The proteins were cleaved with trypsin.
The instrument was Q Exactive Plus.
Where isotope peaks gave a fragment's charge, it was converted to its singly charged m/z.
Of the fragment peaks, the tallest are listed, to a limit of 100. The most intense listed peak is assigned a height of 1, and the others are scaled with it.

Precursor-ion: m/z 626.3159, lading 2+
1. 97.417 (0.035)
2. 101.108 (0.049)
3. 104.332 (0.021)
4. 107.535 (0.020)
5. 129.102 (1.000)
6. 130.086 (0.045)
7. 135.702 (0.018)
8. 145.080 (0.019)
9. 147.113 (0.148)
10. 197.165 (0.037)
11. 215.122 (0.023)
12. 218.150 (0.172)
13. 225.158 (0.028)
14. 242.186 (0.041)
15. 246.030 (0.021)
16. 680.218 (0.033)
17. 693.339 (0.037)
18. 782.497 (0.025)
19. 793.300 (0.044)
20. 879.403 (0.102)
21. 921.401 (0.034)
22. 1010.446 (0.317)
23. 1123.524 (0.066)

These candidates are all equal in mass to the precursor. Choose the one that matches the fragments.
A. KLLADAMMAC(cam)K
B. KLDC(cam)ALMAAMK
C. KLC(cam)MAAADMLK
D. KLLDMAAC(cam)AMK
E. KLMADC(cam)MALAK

E, that is, KLMADC(cam)MALAK. Series b and y, matched ions: 4 for A, 4 for B, 4 for C, 4 for D and 8 for E.

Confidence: 99%
Peak labels:
129.10 y_1-H2O
1010.45 y_9
218.15 y_2
147.11 y_1
879.40 y_8
1123.52 y_10
101.11 a_1
130.09 y_1-NH3
242.19 b_2
693.34 y_6
921.40 b_8
225.16 b_2-NH3